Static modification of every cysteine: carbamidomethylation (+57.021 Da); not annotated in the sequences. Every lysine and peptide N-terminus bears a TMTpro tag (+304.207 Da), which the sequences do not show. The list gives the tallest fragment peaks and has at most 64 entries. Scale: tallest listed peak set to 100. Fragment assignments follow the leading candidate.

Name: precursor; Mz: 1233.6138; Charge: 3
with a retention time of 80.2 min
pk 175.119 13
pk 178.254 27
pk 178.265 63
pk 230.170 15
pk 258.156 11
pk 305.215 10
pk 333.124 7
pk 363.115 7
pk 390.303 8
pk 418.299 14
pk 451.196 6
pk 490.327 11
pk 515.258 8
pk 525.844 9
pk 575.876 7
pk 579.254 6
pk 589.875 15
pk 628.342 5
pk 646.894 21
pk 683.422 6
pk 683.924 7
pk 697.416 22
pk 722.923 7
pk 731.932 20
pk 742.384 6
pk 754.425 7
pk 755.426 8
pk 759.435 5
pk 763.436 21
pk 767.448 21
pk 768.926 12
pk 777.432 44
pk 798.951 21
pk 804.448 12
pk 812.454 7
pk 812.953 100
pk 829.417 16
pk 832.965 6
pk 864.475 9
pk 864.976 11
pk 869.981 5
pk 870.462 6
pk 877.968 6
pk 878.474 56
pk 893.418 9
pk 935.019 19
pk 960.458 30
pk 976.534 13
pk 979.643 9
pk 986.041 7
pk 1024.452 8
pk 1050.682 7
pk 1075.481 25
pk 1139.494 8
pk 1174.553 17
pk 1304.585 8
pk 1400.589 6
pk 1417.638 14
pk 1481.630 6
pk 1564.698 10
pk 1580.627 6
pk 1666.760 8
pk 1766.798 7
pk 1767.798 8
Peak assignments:
812.953 → b9^2
878.474 → b10^2
777.432 → b8^2
960.458 → y8-CH4SO
1075.481 → y9-CH4SO
697.416 → b7^2
646.894 → b6^2
935.019 → b11^2
1174.553 → y10-CH4SO
829.417 → y7-CH4SO
589.875 → b5^2
418.299 → b1
1417.638 → y12-CH4SO
175.119 → y1
976.534 → b12-H2O^2
804.448 → b9-NH3^2
768.926 → b8-NH3^2
258.156 → y2-CH4SO
490.327 → b3^2
1564.698 → y13-CH4SO
305.215 → cleaved tag
893.418 → y7
525.844 → b4^2
979.643 → b3
515.258 → y4-CH4SO
1139.494 → y9
390.303 → a1
1767.798 → y15-CH4SO M+1
1024.452 → y8
1050.682 → b4
1766.798 → y15-CH4SO
363.115 → int. CAM
333.124 → int. TCA
1481.630 → y12
579.254 → y4
451.196 → y3
742.384 → y6-CH4SO
628.342 → y5-CH4SO
Interpretation: LKEAQNTCAMLTTFNEVDMSNIQEM[Oxidation]R (secure, 99%)
Mass error: +3.4 ppm
Bonds covered: 17 of 25
Protein match: Dihydrolipoyllysine-residue succinyltransferase component of 2-oxoglutarate dehydrogenase complex, mitochondrial (Dlst, Q9D2G2)
Position in protein: 239-264
Taxon: Mus musculus
Neutral mass: 3697.820 Da
Residues the ladder does not order: K2-E3, T12-F14, N15-V17, S20-I22, E24-M25

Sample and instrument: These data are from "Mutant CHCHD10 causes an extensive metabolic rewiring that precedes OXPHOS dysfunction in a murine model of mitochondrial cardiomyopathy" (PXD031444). Biological source: Mus musculus. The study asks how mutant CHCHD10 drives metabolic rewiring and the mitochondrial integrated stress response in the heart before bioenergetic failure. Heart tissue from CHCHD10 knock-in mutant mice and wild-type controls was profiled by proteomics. Enzyme used for proteolysis: trypsin. The peptide ions were fragmented by HCD; the mass spectrometer was Orbitrap Fusion Lumos.